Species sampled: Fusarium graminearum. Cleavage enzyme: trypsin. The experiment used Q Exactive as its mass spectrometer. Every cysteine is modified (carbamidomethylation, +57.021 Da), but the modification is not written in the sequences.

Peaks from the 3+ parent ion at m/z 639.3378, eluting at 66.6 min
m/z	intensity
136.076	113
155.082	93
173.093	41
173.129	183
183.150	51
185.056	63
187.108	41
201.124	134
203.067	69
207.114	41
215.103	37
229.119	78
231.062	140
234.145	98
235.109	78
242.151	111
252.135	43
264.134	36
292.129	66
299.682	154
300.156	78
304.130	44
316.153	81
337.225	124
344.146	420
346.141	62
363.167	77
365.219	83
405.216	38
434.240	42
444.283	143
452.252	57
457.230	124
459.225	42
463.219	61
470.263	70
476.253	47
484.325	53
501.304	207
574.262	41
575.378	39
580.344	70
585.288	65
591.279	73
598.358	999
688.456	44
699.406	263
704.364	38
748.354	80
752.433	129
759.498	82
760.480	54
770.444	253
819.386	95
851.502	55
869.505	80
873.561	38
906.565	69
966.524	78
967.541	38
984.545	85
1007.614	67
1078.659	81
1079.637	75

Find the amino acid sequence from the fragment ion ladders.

The precursor's neutral mass is 1914.992 Da, given m/z 639.3378 and charge 3+.

y series, read from the C-terminus, beginning at water plus a proton (19.018):
y2 234.145: +215.127 = a gap (could be K + S, in either order)
y4 444.283: +210.138 = a gap (could be L/I + P, in either order)
y5 501.304: +57.021 = G
y6 598.358: +97.054 = P
y7 699.406: +101.048 = T
y8 770.444: +71.038 = A
y9 869.505: +99.061 = V
y10 984.545: +115.040 = D
End of the y ladder to MH+: 931.45 = a gap, left open

b series, reading in from the N-terminus, initial value a proton (1.007):
b2 231.062: +230.055 = a mass that would fit D + D
b3 344.146: +113.084 = L/I
b4 457.230: +113.084 = L/I
b5 585.288: +128.058 = Q
b6 748.354: +163.066 = Y
b7 819.386: +71.032 = A

Across the two ladders, b 819.386 to the complement of y 984.545: 113.08 = L/I

Reading, N- to C-terminus: <230.055>LLQYALDVATPG<210.138><215.127> (unresolved stretches are given as masses). I and L are not distinguished.

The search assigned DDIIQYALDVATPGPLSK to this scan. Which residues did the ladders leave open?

The gap of 230.055 is DD, calculated 230.054.
The gap of 210.138 is PL, calculated 210.137.
The gap of 215.127 is SK, calculated 215.127.
Total: 1914.994 Da calculated, 1914.992 Da from the precursor.

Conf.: confident
Labelled peaks:
imm Y	136.076
internal-PG	155.082
internal-AT	173.093
internal-DV-CO	187.108
a2	203.067
internal-YA-CO	207.114
internal-DV	215.103
internal-DI	229.119
b2	231.062
y2	234.145
internal-YA	235.109
y5-H2O²⁺	242.151
internal-PGP	252.135
internal-QY-CO	264.134
internal-QY	292.129
y6²⁺	299.682
internal-ALD	300.156
a3	316.153
b3	344.146
internal-QYA	363.167
internal-PGPL	365.219
internal-IQY	405.216
y4	444.283
internal-PGPLS	452.252
b4	457.230
internal-YALD	463.219
internal-DIIQ	470.263
internal-IQYA	476.253
y5	501.304
y6-H2O	580.344
b5	585.288
y6	598.358
y7	699.406
b6	748.354
y8-H2O	752.433
y8	770.444
b7	819.386
y9-H2O	851.502
y9	869.505
y10-H2O	966.524
y10	984.545
Apparently also in the isolation window: SIATFAITTLLK (2+, m/z 639.89): b2 201.124, y5 575.378, y7 759.498, y8 906.565, y9 1007.614, y10 1078.659